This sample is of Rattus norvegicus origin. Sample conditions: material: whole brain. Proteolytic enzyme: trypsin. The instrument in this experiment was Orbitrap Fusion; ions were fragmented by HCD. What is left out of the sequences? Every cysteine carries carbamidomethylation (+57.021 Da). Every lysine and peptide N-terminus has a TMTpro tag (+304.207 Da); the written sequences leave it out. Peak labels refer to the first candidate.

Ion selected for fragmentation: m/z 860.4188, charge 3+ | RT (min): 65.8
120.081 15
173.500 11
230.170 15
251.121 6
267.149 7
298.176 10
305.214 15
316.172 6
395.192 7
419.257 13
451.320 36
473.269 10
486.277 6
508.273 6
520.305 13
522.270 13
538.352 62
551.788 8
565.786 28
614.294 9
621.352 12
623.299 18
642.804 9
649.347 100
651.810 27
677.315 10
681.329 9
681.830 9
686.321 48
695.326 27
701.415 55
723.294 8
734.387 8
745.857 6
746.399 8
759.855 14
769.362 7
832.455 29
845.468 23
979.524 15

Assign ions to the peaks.
y1 +K (451.320) | y2 +S (538.352) | y3 +Y (701.415) | y4 +M (832.455) | y5 +F (979.524) | b1 +N (419.257) | b2 +T (520.305) | b3 +E (649.347) | b4 +P (746.399) | b5 +V (845.468) | a3 (621.352) | immonium F (120.081) | tag ion (305.214)

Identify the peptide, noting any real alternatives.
{"NTEPVM[Oxidation]DSDGSFFMYSK": "90%"}

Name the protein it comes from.
Ig gamma-2B chain C region (Igh-1a, P20761), residues 279 to 295 (not unique: other genes encoding it, 2).